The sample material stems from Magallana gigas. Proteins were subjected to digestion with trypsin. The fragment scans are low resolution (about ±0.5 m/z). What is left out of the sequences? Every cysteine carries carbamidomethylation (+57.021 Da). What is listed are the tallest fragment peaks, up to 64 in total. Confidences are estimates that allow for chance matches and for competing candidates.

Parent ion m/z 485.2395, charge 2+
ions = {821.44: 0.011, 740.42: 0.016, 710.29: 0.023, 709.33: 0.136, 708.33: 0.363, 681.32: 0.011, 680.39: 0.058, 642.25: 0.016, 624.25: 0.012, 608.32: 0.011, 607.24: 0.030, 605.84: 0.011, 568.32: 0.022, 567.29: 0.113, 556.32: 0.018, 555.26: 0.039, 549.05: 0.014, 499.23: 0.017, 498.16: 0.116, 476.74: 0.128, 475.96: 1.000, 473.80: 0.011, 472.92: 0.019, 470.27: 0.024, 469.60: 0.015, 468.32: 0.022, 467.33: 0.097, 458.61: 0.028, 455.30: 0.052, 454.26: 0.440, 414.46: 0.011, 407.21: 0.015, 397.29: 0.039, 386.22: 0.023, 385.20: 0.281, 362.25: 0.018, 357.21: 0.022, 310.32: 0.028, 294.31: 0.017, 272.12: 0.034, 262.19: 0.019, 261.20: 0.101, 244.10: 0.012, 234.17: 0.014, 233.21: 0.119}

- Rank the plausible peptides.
  1. ECLLGSYK (99%)

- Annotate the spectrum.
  {"272.12": "b2-H2O", "310.32": "y2", "385.20": "b3-H2O", "386.22": "b3-H2O isotope", "397.29": "y3", "454.26": "y4", "455.30": "y4 isotope", "475.96": "p-H2O++", "498.16": "b4-H2O", "499.23": "b4-H2O isotope", "555.26": "b5-H2O", "556.32": "b5-H2O isotope", "567.29": "y5", "568.32": "y5 isotope", "680.39": "y6", "681.32": "y6 isotope"}

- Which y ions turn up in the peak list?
  y2, y3, y4, y5 and y6.

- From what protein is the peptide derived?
  Signal peptide, CUB and EGF-like domain-containing protein 3 (CGI_10020353, K1R890), residues 838 to 845 (other genes whose proteins hold it: 2).